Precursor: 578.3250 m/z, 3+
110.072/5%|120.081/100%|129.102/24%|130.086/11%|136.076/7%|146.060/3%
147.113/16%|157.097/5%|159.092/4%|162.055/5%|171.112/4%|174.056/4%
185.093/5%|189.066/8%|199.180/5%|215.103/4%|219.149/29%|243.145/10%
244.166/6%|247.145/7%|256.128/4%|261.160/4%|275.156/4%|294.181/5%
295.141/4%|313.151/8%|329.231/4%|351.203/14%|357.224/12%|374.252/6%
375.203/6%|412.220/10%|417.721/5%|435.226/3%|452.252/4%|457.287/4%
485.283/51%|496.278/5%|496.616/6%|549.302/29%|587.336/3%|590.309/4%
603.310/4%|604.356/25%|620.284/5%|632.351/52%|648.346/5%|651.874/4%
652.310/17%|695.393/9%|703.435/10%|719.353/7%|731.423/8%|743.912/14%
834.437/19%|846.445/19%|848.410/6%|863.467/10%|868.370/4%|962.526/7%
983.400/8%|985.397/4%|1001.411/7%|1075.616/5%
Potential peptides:
1. VFPSQVLKPFLENSK - confident, 99%
Elemental formula: C82H129N19O22; Precursor error: -1.6 ppm; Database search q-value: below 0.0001; Protein match: Large ribosomal subunit protein uL10m (Mrpl10, Q3TBW2); Residues: 125-139; Organism: Mus musculus; Measured neutral mass: 1731.953 Da; Stretches of unproven order: V1-F2, Q5-V6, P9-F10, L11-S14
Annotated peaks: 120.081 is immonium F; 219.149 is a2+; 129.102 is y1-H2O+; 834.437 is y7+; 147.113 is y1+; 743.912 is y13++; 130.086 is y1-NH3+; 412.220 is internal PSQV; 695.393 is y12++; 313.151 is internal PSQ; 247.145 is b2+; 962.526 is y8+; 496.616 is y13+++ isotope; 417.721 is y7++; 496.278 is y13+++; 1075.616 is y9+; 295.141 is internal PSQ-H2O; 590.309 is y5+; 651.874 is y11++

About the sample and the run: The study's record names Homo sapiens and Mus musculus. Sample conditions: strain: C57BL/6; material: cerebellum; genotype: wild type; extract: whole tissue lysate (8 M urea); method: Orbitrap Exploris 480. The proteins had been digested by trypsin. The peptide ions were fragmented by HCD.